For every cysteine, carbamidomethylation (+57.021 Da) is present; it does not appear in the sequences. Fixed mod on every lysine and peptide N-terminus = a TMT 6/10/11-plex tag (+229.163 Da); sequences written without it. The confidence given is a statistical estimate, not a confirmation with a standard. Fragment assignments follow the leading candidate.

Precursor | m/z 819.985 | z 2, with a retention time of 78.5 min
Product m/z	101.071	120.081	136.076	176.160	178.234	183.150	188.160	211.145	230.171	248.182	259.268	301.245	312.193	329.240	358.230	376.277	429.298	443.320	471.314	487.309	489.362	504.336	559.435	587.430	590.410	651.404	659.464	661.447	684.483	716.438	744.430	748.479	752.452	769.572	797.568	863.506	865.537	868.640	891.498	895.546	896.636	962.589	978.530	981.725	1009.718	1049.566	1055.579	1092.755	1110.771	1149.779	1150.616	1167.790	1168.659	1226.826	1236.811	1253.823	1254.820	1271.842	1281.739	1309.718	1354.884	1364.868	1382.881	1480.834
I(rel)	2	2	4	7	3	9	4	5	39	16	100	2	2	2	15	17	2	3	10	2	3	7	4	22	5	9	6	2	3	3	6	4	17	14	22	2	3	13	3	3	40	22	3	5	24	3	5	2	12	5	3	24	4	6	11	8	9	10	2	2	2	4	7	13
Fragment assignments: 101.071 is immonium Q, 120.081 is immonium F, 230.171 is whole tag, 358.230 is b1, 376.277 is y1, 443.320 is a2, 471.314 is b2, 489.362 is y2, 590.410 is y3, 661.447 is y4, 716.438 is a4, 744.430 is b4, 748.479 is y5, 863.506 is a5, 891.498 is b5, 895.546 is y6, 978.530 is b6, 1049.566 is b7, 1055.579 is y7, 1150.616 is b8, 1168.659 is y8, 1281.739 is y9
Possible identities:
1. QLLCFSATLK	0.99
Molecular formula: C69[13C]8H129N15[15N]2O19S
Explained intensity: 23%
Bonds covered: 9 of 9
Residues the ladder does not order: none

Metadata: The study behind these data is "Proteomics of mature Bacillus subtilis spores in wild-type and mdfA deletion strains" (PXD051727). Sample species: Bacillus subtilis PY79. Experimental condition: strain: PY79; material: mature spores; extract: high pH reversed-phase peptide fraction; fraction: 8. The proteins underwent trypsin digestion. For these measurements the instrument was Orbitrap Fusion.